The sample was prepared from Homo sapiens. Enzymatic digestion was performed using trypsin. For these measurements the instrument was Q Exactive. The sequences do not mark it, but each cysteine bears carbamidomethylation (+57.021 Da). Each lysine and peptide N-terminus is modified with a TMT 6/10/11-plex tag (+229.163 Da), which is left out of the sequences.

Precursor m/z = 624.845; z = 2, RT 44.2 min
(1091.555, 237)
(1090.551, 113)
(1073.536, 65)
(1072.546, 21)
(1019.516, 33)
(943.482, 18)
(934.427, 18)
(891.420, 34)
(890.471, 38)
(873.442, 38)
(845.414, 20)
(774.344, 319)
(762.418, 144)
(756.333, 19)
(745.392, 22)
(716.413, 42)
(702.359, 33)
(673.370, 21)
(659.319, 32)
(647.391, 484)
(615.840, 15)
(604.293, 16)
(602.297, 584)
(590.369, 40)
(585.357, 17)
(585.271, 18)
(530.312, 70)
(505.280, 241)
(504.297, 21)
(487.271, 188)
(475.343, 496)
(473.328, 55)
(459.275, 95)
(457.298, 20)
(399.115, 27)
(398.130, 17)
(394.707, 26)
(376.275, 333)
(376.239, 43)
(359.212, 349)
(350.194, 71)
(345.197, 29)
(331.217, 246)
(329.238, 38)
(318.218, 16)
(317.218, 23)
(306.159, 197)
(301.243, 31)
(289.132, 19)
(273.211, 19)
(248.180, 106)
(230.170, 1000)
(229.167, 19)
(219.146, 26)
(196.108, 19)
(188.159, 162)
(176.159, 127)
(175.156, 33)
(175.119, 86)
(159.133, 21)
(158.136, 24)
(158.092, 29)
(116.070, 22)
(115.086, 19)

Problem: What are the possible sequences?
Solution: EQN[+0.9840]GDVK
Chance of being right: 99%

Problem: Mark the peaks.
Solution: 376.275 -> y1 | 475.343 -> y2 | 590.369 -> y3 | 647.391 -> y4 | 762.418 -> y5 | 890.471 -> y6 | 359.212 -> b1 | 487.271 -> b2 | 602.297 -> b3 | 659.319 -> b4 | 774.344 -> b5 | 745.392 -> y5-NH3 | 873.442 -> y6-NH3 | 585.271 -> b3-NH3 | 756.333 -> b5-H2O | 331.217 -> a1 | 459.275 -> a2 | 615.840 -> precursor-H2O^2 | 230.170 -> whole tag

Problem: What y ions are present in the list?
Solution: y1, y2, y3, y4, y5 and y6.

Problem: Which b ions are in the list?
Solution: b1, b2, b3, b4 and b5.

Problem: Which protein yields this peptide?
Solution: 26S proteasome non-ATPase regulatory subunit 12 (PSMD12, O00232), residues 154 to 160.